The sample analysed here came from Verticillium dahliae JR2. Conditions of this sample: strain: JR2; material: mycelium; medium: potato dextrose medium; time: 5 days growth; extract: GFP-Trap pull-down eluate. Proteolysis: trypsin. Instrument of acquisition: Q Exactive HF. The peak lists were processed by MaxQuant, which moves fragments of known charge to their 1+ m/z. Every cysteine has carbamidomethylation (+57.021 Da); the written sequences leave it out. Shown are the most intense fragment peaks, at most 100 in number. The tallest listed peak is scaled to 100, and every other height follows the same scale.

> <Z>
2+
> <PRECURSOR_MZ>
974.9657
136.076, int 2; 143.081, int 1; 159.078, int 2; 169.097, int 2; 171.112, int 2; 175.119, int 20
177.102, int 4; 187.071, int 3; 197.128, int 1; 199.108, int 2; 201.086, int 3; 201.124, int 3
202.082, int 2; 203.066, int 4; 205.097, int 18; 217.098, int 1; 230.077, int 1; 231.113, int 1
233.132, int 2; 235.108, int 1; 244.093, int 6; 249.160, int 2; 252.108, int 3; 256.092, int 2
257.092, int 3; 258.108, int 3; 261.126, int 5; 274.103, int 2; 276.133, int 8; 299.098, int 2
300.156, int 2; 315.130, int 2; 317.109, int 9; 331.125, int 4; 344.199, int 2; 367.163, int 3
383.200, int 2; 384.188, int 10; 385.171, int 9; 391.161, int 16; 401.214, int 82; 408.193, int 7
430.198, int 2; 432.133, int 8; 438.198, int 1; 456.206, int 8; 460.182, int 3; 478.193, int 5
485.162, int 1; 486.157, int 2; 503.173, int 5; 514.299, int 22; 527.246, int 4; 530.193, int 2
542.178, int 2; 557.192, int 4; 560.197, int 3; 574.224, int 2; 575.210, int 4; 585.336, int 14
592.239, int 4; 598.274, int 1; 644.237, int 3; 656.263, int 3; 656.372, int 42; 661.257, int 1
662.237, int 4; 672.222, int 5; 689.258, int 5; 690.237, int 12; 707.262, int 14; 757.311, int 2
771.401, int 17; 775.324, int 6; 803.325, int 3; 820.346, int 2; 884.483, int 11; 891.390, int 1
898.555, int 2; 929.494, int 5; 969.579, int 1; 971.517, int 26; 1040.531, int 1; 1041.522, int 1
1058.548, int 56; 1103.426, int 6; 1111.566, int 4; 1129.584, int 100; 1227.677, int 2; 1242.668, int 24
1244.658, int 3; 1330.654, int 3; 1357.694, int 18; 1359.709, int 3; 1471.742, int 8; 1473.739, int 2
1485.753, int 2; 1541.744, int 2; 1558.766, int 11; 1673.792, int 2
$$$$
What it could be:
* FGADSNDIASSLDAALPER | confident, 99%
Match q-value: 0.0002
Measured neutral mass: 1947.917 Da
Residues the ladder does not order: F1-G2, P17-E18
Fragment ions: int(AA) (143.081), int(AS) (159.078), y1 (175.119), a2 (177.102), int(AD) (187.071), int(SL) (201.124), int(SN) (202.082), int(DS) (203.066), b2 (205.097), int(ND) (230.077), int(GAD) (244.093), int(ADS-H2O) (256.092), int(DAA) (258.108), int(ADS) (274.103), b3 (276.133), int(DSN-H2O) (299.098), int(DIA) (300.156), int(DSN) (317.109), int(GADS) (331.125), y3-H2O (383.200), y3-NH3 (384.188), b4 (391.161), y3 (401.214), int(DSND) (432.133), b5-H2O (460.182), b5 (478.193), y4 (514.299), b6-H2O (574.224), b6-NH3 (575.210), y5 (585.336), b6 (592.239), y6 (656.372), b7-H2O (689.258), b7-NH3 (690.237), b7 (707.262), y7 (771.401), b8-NH3 (803.325), b8 (820.346), y8 (884.483), b9 (891.390), y9 (971.517), y10-H2O (1040.531), y10-NH3 (1041.522), y10 (1058.548), y11-H2O (1111.566), y11 (1129.584), y12 (1242.668), y13 (1357.694), y14 (1471.742), y15-NH3 (1541.744), y15 (1558.766), y16 (1673.792)